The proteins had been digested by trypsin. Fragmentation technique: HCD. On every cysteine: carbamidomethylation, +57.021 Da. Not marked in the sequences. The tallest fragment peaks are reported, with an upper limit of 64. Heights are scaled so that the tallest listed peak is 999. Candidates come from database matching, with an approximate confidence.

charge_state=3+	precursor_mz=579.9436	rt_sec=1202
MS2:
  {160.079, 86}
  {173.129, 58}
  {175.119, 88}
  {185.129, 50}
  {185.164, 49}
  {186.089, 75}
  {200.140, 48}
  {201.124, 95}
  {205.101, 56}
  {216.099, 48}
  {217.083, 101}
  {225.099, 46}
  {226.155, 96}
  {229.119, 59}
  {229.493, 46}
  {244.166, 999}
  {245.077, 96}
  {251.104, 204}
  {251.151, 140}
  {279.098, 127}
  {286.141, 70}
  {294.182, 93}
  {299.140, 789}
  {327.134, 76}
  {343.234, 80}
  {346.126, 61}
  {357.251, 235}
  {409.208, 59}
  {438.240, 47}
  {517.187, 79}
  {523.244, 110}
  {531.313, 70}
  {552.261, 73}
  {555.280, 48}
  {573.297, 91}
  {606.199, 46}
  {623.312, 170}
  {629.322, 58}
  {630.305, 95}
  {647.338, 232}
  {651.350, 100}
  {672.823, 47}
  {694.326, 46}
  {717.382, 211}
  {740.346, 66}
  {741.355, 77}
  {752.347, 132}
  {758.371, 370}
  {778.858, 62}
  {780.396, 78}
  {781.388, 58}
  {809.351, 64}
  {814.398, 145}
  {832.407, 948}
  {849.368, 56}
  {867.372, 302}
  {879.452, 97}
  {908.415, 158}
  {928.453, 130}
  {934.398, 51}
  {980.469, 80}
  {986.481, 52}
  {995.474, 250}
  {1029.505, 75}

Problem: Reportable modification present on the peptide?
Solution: No, none.

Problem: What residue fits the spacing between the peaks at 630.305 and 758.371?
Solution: The peaks are 128.066 apart, matching glutamine (Q) with residue mass 128.059.

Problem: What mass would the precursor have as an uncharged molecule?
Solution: Evaluating 3 × (m/z − 1.00728) gives 1736.809 Da.

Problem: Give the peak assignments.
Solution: 244.166 is y2 +PK; 623.312 is y5 +TYD; 752.347 is y6 +E; 867.372 is y7 +D; 980.469 is y8 +I; 343.234 is b3 +KIT; 573.297 is b5 +DD; 630.305 is b6 +G; 758.371 is b7 +Q; 986.481 is b9 +ID; 226.155 is y2-H2O; 849.368 is y7-H2O; 555.280 is b5-H2O; 740.346 is b7-H2O; 741.355 is b7-NH3; 346.126 is internal DET

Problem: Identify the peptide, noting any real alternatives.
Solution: KITDDGQIDETYDPK
Conf.: almost certain
Lower-ranked matches: -

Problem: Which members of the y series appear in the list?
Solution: y2, y5, y6, y7 and y8.

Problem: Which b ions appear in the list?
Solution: b3, b5, b6, b7 and b9.

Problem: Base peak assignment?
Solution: m/z 244.166 is identified as y2, representing the last 2 residues (PK), charge 1+.